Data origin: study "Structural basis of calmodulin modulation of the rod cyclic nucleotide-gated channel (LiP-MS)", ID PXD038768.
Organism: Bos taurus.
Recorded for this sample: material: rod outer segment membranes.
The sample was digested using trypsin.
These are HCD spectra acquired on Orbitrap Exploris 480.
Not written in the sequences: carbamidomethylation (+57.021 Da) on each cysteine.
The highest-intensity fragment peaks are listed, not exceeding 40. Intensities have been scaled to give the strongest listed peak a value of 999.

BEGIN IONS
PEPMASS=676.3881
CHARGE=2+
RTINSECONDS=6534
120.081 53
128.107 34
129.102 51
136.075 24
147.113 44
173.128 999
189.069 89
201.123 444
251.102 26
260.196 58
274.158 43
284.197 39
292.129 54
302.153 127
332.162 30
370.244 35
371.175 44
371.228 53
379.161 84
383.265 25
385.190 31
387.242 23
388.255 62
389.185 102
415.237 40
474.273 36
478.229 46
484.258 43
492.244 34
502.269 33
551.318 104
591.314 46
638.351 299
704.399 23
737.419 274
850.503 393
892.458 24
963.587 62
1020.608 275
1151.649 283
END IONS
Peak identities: 147.113 y1 +K; 260.196 y2 +I; 388.255 y3 +Q; 551.318 y4 +Y; 638.351 y5 +S; 737.419 y6 +V; 850.503 y7 +L; 963.587 y8 +I; 1020.608 y9 +G; 1151.649 y10 +M; 201.123 b2 +TV; 332.162 b3 +M; 389.185 b4 +G; 502.269 b5 +I; 129.102 y1-H2O; 370.244 y3-H2O; 371.228 y3-NH3; 371.175 b4-H2O; 484.258 b5-H2O; 173.128 a2; 474.273 a5; 189.069 MG internal; 251.102 SY internal; 284.197 GIL internal; 292.129 YQ internal; 302.153 MGI internal; 379.161 SYQ internal; 383.265 GILV internal; 415.237 MGIL internal; 478.229 VSYQ internal; 492.244 SYQI internal; 136.075 imm. Y
Peptide: TVMGILVSYQIK
Estimated probability: 0.99
Modifications: none
Calculated mass: 1350.7581 Da
Share of listed intensity explained: 94%
Backbone bonds with an ion: 10 of 11
Protein match: S-arrestin (SAG, P08168)
Protein's organism: Bos taurus